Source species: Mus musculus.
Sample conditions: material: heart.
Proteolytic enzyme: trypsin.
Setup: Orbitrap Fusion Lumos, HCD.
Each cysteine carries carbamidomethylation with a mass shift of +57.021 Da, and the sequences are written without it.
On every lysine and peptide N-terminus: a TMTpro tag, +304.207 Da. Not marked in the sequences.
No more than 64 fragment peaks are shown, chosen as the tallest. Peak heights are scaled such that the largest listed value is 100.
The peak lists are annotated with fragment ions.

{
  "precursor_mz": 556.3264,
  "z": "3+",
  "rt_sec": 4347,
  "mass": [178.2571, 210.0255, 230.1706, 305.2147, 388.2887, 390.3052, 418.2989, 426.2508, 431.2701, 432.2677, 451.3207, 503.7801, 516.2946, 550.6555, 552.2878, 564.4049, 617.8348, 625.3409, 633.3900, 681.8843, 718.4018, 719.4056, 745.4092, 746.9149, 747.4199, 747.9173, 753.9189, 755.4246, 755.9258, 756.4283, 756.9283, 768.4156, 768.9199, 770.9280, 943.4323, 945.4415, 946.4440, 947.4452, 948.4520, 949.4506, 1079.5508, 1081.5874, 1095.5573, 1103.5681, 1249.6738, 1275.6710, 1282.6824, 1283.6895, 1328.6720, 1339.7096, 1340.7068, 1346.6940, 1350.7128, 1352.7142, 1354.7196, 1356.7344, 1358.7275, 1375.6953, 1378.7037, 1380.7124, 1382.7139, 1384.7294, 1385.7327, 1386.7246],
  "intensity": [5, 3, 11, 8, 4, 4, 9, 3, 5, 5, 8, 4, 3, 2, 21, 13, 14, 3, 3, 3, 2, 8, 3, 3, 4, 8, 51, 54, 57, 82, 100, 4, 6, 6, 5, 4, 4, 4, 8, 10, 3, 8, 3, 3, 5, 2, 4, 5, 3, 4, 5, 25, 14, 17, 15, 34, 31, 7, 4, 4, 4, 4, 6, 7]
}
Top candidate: unknown
Observed mass: 1665.957 Da